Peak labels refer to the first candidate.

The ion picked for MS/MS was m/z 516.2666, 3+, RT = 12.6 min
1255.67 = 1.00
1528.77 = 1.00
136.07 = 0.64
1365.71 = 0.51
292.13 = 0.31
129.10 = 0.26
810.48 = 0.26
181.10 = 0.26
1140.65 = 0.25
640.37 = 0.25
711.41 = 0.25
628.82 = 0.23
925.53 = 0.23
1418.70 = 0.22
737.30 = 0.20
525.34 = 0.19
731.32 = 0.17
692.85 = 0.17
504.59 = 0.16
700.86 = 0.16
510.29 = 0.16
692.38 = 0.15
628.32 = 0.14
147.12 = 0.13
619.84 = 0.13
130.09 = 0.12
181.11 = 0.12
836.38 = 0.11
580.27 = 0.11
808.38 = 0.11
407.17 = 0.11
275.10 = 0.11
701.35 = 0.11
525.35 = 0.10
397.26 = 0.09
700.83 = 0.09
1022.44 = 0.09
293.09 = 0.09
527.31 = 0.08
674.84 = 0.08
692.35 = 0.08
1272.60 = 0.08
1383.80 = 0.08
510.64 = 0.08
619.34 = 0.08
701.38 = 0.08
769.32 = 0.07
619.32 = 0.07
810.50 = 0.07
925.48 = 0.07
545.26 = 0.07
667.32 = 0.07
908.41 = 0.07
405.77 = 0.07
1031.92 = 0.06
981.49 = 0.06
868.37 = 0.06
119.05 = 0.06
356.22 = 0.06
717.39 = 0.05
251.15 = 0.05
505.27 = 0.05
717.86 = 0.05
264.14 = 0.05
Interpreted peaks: y1-18 at 129.10, y1-17 at 130.09, immonium Y at 136.07, b2-17 at 275.10, b2 at 292.13, y4 at 525.35, y9^2+ at 527.31, y5 at 640.37, y6 at 711.41, b6 at 737.30, a7 at 808.38, y7 at 810.48, b7 at 836.38, y8 at 925.53, b9 at 1022.44, y10 at 1140.65, y11 at 1255.67, b11 at 1272.60, y12-18 at 1365.71
Peptide matches:
#1 YQDSKDVADHLKK, 99%
Share of listed intensity explained: 47% | Bonds covered: 9 of 12 | Order taken from the database: Y1-Q2, H10-L11

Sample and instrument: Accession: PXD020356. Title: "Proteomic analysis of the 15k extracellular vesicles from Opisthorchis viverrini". Taxon: Opisthorchis viverrini. Digestion of the proteins employed trypsin. Instrument used: TripleTOF 6600.